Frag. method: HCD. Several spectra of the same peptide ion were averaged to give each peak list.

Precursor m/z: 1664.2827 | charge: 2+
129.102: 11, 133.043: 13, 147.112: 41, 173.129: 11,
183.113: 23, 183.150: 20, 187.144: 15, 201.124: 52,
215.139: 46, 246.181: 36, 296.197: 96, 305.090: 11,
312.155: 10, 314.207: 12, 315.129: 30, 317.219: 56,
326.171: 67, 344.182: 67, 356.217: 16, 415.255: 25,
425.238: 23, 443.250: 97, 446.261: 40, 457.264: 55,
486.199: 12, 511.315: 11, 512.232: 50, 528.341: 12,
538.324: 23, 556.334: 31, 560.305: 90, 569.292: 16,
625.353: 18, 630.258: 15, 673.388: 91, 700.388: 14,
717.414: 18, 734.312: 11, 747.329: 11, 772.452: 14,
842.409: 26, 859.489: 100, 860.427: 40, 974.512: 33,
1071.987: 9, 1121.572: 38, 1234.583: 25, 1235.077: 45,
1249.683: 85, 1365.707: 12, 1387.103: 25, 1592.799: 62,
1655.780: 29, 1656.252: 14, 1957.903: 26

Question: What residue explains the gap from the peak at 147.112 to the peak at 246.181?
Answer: The residue matching the gap of 99.069 is valine (V), residue mass 99.068.

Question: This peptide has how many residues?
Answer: 30 residues.

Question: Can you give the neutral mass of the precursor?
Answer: 3326.551 Da, from (m/z − 1.00728) × 2.

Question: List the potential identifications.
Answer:
  VTLELSGC(cam)PIDADGFC(cam)PMDKFDSVLNEAVK, probability 99%

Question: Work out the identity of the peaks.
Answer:
* 147.112 = y1
* 246.181 = y2
* 317.219 = y3
* 446.261 = y4
* 560.305 = y5
* 673.388 = y6
* 772.452 = y7
* 859.489 = y8
* 974.512 = y9
* 1249.683 = y11
* 1592.799 = y14
* 1071.987 = y19++
* 1234.583 = y22++
* 201.124 = b2
* 314.207 = b3
* 443.250 = b4
* 556.334 = b5
* 700.388 = b7
* 129.102 = y1-H2O
* 183.113 = b2-H2O
* 296.197 = b3-H2O
* 425.238 = b4-H2O
* 538.324 = b5-H2O
* 625.353 = b6-H2O
* 842.409 = b8-H2O
* 173.129 = a2
* 415.255 = a4
* 528.341 = a5
* 1655.780 = prec-NH3++
* 187.144 = internal TL-CO
* 215.139 = internal TL
* 305.090 = internal SGC(cam)
* 315.129 = internal NEA
* 326.171 = internal PID
* 344.182 = internal TLE
* 356.217 = internal LEL
* 457.264 = internal TLEL
* 486.199 = internal C(cam)PID
* 512.232 = internal PIDAD
* 734.312 = internal PMDKFD
* 133.043 = imm C(cam)
* 1235.077 = y22++ iso1

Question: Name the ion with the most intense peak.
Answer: For m/z 859.489, the assignment is y8: the last 8 residues (SVLNEAVK), charge 1+.

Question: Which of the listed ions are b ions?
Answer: b2, b3, b4, b5 and b7.

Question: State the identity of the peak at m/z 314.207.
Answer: The ion b3 gives the peak at m/z 314.207; it corresponds to the first 3 residues (VTL), charge 1+.

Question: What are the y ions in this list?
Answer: y1, y2, y3, y4, y5, y6, y7, y8, y9, y11, y14, y19 and y22.